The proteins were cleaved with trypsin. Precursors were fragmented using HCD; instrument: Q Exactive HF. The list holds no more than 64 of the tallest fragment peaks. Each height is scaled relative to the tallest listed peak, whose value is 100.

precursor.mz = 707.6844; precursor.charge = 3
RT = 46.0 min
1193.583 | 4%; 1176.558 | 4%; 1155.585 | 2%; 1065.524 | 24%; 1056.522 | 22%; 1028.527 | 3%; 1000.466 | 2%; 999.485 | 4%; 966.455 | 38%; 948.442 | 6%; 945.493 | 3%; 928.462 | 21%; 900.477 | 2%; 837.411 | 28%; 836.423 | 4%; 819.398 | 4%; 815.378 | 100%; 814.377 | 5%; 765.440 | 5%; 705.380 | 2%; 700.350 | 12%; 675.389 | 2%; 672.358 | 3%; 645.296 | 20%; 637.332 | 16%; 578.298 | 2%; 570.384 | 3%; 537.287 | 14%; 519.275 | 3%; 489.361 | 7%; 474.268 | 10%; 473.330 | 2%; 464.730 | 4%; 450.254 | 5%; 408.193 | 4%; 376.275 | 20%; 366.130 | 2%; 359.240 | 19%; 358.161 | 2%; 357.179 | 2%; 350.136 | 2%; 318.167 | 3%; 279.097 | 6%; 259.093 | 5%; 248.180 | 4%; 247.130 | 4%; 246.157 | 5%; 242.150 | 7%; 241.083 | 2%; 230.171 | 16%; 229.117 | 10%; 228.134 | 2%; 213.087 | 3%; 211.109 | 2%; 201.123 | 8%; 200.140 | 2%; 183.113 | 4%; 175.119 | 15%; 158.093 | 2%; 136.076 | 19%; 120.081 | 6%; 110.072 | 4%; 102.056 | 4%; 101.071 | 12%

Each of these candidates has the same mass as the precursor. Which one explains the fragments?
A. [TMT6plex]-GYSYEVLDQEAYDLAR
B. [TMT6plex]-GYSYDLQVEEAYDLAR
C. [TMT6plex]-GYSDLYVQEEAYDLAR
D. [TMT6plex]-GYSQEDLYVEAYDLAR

B

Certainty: 99%
Annotation:
  101.071 Q immonium
  102.056 E immonium
  136.076 Y immonium
  158.093 y1-NH3
  175.119 y1
  200.140 internal QV-CO
  201.123 internal DL-CO
  228.134 internal QV
  229.117 internal DL
  230.171 tag ion
  241.083 internal EE-H2O
  242.150 internal LQ
  246.157 y2
  259.093 internal EE
  279.097 internal YD
  350.136 internal AYD
  357.179 internal DLQ
  358.161 internal VEE
  359.240 y3
  366.130 internal SYD
  450.254 b2
  474.268 y4
  519.275 b3-H2O
  537.287 b3
  637.332 y5
  672.358 a4
  700.350 b4
  815.378 b5
  819.398 y7-H2O
  837.411 y7
  928.462 b6
  948.442 y8-H2O
  966.455 y8
  1028.527 a7
  1056.522 b7
  1065.524 y9
  1155.585 b8
  1176.558 y10-NH3
  1193.583 y10